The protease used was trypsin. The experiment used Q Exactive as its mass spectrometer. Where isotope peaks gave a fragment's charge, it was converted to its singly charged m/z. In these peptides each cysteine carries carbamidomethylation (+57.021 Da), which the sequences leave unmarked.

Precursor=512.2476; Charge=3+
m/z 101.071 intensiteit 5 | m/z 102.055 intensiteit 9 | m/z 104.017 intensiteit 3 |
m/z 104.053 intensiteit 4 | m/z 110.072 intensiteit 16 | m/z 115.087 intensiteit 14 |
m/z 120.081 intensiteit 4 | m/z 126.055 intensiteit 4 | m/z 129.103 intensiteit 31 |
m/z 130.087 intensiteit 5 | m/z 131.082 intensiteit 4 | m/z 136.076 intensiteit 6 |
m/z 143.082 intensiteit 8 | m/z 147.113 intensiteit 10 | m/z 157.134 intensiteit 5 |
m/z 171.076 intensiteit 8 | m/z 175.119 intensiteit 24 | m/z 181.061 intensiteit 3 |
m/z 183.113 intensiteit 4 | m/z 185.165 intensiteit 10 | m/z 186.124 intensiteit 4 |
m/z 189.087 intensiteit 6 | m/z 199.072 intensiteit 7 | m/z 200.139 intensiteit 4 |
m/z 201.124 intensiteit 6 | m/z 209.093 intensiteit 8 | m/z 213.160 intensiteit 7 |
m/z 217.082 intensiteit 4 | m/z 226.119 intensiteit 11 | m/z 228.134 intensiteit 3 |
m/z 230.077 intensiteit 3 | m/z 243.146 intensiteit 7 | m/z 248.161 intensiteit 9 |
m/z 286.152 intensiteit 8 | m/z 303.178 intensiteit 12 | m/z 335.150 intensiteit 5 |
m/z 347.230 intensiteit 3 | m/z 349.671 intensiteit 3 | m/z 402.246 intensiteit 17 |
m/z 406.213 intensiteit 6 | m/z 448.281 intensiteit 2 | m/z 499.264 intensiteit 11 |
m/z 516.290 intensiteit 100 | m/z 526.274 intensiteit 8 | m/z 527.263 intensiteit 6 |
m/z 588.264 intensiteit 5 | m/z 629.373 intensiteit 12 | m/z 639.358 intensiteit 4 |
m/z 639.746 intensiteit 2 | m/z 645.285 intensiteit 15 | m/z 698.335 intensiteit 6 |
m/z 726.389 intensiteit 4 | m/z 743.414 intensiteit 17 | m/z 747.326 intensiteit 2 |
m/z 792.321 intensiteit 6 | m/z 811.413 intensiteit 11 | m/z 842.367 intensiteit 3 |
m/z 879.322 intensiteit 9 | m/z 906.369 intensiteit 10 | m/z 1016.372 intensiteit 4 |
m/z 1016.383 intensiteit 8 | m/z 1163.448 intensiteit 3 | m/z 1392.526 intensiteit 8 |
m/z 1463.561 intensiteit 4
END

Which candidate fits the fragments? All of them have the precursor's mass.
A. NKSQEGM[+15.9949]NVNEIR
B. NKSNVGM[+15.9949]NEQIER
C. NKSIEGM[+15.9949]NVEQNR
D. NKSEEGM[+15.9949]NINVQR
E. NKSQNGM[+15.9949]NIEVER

Choice D (NKSEEGM[+15.9949]NINVQR).

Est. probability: 0.95
Peak labels:
516.29: y4
175.12: y1
743.41: y6
402.25: y3
645.29: b6
303.18: y2
629.37: y5
226.12: b2-17
499.26: y4-17
906.37: b8
102.06: E immonium
286.15: y2-17
199.07: int. SE-18
243.15: b2
189.09: int. SE-28
792.32: b7
101.07: Q immonium
588.26: b5
217.08: int. SE
200.14: int. NI-28
726.39: y6-17
104.05: M immonium
228.13: int. NI
842.37: b8-64